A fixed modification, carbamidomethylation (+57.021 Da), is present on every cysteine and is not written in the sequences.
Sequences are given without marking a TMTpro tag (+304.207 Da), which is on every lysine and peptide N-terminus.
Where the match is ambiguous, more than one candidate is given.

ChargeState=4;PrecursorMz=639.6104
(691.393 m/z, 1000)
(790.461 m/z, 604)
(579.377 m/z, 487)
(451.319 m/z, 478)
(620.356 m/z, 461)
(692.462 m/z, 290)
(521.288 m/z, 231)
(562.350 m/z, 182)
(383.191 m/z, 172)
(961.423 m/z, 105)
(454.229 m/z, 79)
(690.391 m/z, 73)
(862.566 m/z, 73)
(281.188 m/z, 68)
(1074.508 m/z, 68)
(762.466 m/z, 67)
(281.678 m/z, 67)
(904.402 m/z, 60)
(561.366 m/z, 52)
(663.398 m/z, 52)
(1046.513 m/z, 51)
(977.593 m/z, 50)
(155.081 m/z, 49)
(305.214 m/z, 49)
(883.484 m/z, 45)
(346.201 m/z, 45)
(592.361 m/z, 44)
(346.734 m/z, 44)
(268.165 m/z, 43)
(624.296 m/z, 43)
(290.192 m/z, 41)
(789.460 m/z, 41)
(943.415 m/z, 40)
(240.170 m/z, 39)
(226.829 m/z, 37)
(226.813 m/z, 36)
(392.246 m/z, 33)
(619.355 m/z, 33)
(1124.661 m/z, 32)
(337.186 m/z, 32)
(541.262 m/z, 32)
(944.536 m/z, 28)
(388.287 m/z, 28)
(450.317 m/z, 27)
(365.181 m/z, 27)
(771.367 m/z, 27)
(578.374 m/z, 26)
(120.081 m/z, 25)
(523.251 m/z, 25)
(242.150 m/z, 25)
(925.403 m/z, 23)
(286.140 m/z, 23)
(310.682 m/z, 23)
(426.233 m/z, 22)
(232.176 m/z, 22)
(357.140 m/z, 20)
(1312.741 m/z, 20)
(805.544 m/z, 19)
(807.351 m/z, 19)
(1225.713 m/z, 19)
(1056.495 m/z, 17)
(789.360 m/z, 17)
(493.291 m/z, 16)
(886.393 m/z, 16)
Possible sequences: {"SEVAVPGIDASTFDGIIQK": 0.99}
Mods: only the fixed ones
Formula: C102[13C]14H189N23[15N]4O36
Mass error: -0.6 ppm
Matched intensity: 82%
Backbone bonds with an ion: 15 of 18
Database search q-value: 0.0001
Observed mass: 2554.412 Da
Residues the ladder does not order: P6-G7, I8-A10
Assignments: 451.319: y1 +K, 579.377: y2 +Q, 290.192: y2^2, 692.462: y3 +I, 346.734: y3^2, 805.544: y4 +I, 862.566: y5 +G, 977.593: y6 +D, 1124.661: y7 +F, 1225.713: y8 +T, 1312.741: y9 +S, 883.484: y14^2, 392.246: b1 +S, 521.288: b2 +E, 620.356: b3 +V, 691.393: b4 +A, 790.461: b5 +V, 944.536: b7 +PG, 561.366: y2-H2O, 562.350: y2-NH3, 281.678: y2-NH3^2, 493.291: a2, 592.361: a3, 663.398: a4, 762.466: a5, 155.081: internal PG, 242.150: internal IQ, 268.165: internal AVP, 286.140: internal GID, 383.191: internal PGID, 454.229: internal PGIDA, 541.262: internal PGIDAS, 120.081: imm. F, 305.214: tag ion

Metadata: The sample was digested using trypsin. Instrument for these spectra: Orbitrap Fusion Lumos.